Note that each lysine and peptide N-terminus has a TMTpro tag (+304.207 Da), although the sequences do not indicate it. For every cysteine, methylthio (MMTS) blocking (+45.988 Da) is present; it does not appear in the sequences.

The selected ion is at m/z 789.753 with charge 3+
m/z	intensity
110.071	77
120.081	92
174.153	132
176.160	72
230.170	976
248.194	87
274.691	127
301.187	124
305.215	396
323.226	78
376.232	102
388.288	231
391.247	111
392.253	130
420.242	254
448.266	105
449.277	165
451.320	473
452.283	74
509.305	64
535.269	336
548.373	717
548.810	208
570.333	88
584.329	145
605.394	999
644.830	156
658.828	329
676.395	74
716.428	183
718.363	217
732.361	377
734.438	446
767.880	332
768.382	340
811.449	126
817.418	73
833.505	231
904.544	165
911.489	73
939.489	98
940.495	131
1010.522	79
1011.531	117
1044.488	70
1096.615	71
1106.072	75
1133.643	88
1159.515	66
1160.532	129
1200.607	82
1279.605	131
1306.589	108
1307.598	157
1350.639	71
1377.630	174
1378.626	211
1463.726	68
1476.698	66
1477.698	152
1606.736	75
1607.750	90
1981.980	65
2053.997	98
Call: DDKEACFAVEGPK
Chance of being right: 99%
Not ruled out: none in contention
Modifications: only the fixed ones
Chemical formula: C85[13C]21H170N18[15N]6O31S2
Share of listed intensity explained: 54%
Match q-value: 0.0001
Peptide ends: one end was not made by the enzyme
Peaks accounted for:
  120.081 F immonium
  274.691 y2++
  305.215 intact tag
  420.242 b1
  451.320 y1
  535.269 b2
  548.373 y2
  548.810 b4++
  584.329 b5++
  605.394 y3
  658.828 b6++
  716.428 y4-H2O
  732.361 b7++
  734.438 y4
  767.880 b8++
  768.382 b8++ isotope
  817.418 b9++
  833.505 y5
  904.544 y6
  1096.615 b4
  1200.607 y8
  1463.726 b7

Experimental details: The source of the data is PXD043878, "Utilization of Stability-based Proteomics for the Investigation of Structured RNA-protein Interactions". Origin (species): Homo sapiens. Conditions of this sample: strain: LNCaP; material: nuclear lysate. Peptides were produced with trypsin as the protease. MS/MS on Orbitrap Exploris 480, fragmentation by HCD.